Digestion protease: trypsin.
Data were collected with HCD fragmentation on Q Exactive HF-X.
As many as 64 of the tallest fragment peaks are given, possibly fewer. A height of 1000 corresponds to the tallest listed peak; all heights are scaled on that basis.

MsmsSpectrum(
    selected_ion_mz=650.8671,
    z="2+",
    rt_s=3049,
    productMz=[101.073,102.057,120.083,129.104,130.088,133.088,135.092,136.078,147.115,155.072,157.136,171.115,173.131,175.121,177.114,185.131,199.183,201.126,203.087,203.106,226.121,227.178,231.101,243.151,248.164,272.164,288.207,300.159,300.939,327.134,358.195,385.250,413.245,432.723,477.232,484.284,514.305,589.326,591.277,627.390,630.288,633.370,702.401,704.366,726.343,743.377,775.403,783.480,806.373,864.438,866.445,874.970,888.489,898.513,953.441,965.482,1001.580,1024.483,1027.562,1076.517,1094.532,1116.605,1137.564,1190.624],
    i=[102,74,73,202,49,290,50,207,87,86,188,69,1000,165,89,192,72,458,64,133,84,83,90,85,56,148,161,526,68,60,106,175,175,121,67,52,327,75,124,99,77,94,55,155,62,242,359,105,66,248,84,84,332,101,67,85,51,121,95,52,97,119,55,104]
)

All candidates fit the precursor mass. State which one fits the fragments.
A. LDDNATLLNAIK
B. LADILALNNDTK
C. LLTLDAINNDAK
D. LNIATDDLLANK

LADILALNNDTK, listed as B.

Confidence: 0.99
Annotation: 129.10 -> y(1)-18, 130.09 -> y(1)-17, 147.12 -> y(1), 157.14 -> a(2), 185.13 -> b(2), 248.16 -> y(2), 272.16 -> a(3), 300.16 -> b(3), 385.25 -> a(4), 413.25 -> b(4), 477.23 -> y(4), 591.28 -> y(5), 704.37 -> y(6), 775.40 -> y(7), 888.49 -> y(8), 1001.58 -> y(9), 1116.61 -> y(10)
Further peaks fit a co-eluting peptide: TENGYIGDPTETALIAFNENHHR (4+, m/z 650.57): 175.12 -> y(1), 231.10 -> b(2), 806.37 -> y(6), 953.44 -> y(7), 1024.48 -> y(8), 1137.56 -> y(9)